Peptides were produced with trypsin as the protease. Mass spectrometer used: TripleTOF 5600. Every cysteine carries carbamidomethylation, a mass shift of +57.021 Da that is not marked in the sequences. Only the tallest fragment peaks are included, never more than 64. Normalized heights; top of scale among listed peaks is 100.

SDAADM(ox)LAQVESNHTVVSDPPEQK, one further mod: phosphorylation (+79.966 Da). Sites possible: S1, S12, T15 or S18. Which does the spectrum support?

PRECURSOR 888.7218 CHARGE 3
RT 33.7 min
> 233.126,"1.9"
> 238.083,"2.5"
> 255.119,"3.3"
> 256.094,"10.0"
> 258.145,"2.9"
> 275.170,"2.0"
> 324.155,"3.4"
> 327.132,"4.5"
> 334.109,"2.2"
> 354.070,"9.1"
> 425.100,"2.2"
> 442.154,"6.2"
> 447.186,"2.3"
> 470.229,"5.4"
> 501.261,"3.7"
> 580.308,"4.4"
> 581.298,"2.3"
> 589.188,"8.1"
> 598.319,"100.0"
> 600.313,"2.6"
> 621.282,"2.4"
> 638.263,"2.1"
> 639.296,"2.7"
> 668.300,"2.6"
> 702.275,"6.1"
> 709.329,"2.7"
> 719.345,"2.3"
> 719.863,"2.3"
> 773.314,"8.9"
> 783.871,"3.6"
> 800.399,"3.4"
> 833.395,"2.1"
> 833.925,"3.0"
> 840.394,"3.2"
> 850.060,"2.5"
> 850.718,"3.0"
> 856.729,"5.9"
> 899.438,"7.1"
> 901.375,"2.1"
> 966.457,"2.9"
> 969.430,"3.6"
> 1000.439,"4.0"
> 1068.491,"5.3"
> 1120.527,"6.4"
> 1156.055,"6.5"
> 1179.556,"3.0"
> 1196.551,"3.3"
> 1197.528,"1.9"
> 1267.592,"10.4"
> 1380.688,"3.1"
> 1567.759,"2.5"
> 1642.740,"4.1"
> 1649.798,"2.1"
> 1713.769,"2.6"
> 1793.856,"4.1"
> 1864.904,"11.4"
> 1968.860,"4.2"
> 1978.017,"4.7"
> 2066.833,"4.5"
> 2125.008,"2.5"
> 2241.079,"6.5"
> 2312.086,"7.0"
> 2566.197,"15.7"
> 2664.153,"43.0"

Judged by b3 at 354.070, y21²⁺ at 1156.055 and y17 at 1864.904, the fit is to S1 and not to S12. b3 at 354.070, y21²⁺ at 1156.055 and y17 at 1864.904 can be matched with the modification on S1, but not with it on T15. Compatible with b3 at 354.070, y8 at 899.438 and y17 at 1864.904: S1. Not compatible: S18. Site = S1; peptide = S(ph)DAADM(ox)LAQVESNHTVVSDPPEQK.

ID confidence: 99%
Identified fragments: [(275.170, "y2 +QK"), (501.261, "y4 +PE"), (598.319, "y5 +P"), (899.438, "y8 +VSD"), (719.345, "y13²⁺"), (783.871, "y14²⁺ +E"), (833.395, "y15²⁺ +V"), (1793.856, "y16 +Q"), (1864.904, "y17 +A"), (1978.017, "y18 +L"), (2125.008, "y19 +M(ox)"), (1120.527, "y20²⁺ +D"), (1156.055, "y21²⁺ +A"), (354.070, "b3 +S(ph)DA"), (425.100, "b4 +A"), (2066.833, "b19"), (258.145, "y2-NH3"), (580.308, "y5-H2O"), (581.298, "y5-NH3"), (256.094, "b3-H3PO4"), (327.132, "b4-H3PO4"), (442.154, "b5-H3PO4"), (589.188, "b6-H3PO4"), (702.275, "b7-H3PO4"), (773.314, "b8-H3PO4"), (901.375, "b9-H3PO4"), (1000.439, "b10-H3PO4"), (1968.860, "b19-H3PO4"), (2664.153, "p"), (324.155, "internal PPE"), (447.186, "internal ADM(ox)L")]